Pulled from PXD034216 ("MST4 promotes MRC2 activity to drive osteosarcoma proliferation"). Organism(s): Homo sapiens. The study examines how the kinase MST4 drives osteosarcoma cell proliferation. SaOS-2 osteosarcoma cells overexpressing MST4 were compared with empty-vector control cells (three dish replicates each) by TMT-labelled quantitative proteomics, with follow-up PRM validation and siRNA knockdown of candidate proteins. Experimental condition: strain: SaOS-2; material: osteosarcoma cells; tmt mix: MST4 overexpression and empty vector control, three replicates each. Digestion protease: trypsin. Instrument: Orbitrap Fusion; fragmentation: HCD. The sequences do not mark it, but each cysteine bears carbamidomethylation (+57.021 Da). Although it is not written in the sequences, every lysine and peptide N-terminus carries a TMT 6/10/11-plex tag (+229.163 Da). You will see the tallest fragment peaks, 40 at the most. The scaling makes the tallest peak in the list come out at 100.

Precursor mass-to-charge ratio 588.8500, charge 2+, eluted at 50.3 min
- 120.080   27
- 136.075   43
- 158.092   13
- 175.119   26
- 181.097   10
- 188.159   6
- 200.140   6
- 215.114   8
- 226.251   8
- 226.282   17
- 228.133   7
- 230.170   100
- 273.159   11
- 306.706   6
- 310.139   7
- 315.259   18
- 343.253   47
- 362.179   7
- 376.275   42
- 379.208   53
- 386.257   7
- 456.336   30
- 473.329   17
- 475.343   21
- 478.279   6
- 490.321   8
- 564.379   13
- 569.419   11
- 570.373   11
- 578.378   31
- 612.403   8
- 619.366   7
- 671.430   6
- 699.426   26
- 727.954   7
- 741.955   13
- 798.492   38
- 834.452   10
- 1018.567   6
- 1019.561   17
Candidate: LLINDFGR
Match confidence: 98%
Elemental formula: C51[13C]4H90N13[15N]O14 | Precursor error: -0.9 ppm | Backbone bonds with an ion: 5 of 7 | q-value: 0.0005 | Protein match: Histone RNA hairpin-binding protein (SLBP, Q14493) | Protein positions: 99-106 | Protein's organism: Homo sapiens | Observed mass: 1175.685 Da | Residues whose order the peaks leave open: N4-D5, F6-G7
Identified fragments:
immonium F	120.080
y1-NH3	158.092
y1	175.119
y2-NH3	215.114
whole tag	230.170
a1	315.259
b1	343.253
y3-NH3	362.179
y3	379.208
b2	456.336
b3	569.419
b5	798.492
y7	834.452